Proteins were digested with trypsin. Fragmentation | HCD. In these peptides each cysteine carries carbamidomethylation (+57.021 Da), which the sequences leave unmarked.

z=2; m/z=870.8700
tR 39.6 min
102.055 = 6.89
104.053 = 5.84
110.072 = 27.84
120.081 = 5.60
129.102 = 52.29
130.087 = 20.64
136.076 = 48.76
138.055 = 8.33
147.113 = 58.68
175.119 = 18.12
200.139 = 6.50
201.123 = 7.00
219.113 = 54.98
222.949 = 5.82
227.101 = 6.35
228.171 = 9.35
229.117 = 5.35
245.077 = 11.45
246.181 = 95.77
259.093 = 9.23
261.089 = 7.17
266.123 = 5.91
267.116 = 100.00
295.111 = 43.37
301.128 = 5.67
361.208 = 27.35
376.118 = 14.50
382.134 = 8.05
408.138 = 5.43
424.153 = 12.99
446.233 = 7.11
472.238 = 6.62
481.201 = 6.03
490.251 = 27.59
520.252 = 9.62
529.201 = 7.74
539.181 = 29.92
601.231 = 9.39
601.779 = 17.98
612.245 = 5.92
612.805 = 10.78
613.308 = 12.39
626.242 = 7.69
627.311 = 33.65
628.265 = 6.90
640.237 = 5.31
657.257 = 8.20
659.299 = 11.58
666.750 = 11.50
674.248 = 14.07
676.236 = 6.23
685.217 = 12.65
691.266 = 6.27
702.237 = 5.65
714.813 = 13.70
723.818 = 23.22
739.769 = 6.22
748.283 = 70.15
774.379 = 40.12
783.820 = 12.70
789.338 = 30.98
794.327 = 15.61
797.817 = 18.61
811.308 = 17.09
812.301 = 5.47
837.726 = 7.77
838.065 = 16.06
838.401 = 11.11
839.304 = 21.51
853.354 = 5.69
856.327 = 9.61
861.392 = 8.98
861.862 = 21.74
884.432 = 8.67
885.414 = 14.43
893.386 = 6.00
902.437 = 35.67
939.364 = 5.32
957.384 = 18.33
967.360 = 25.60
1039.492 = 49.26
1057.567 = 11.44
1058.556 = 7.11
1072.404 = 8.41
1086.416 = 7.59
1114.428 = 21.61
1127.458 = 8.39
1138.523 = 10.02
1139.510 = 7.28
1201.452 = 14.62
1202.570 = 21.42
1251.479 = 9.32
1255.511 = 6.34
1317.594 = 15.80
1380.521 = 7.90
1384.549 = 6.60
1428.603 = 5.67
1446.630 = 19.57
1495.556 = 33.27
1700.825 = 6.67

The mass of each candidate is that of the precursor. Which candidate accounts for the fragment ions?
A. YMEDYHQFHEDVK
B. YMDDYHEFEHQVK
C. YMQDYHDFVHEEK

A (YMEDYHQFHEDVK).

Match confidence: secure, 99%
Interpreted peaks:
102.055 → immonium E
104.053 → immonium M
110.072 → immonium H
120.081 → immonium F
129.102 → y1-18
130.087 → y1-17
136.076 → immonium Y
147.113 → y1
228.171 → y2-18
245.077 → ED internal
246.181 → y2
261.089 → ME internal
266.123 → HQ internal
267.116 → a2
295.111 → b2
301.128 → YH internal
361.208 → y3
376.118 → MED internal
382.134 → HED internal
408.138 → EDY internal
424.153 → b3
472.238 → y4-18
481.201 → HEDV internal
490.251 → y4
520.252 → y8^2
529.201 → FHED internal
539.181 → b4
601.779 → y9^2
626.242 → b9^2
627.311 → y5
659.299 → y10^2
674.248 → a5
702.237 → b5
714.813 → y11-18^2
723.818 → y11^2
739.769 → b11-17^2
748.283 → b11^2
774.379 → y6
789.338 → y12^2
797.817 → b12^2
811.308 → a6
839.304 → b6
861.862 → precursor-18^2
884.432 → y7-18
885.414 → y7-17
902.437 → y7
939.364 → a7
967.360 → b7
1039.492 → y8
1114.428 → b8
1202.570 → y9
1251.479 → b9
1317.594 → y10
1380.521 → b10
1446.630 → y11
1495.556 → b11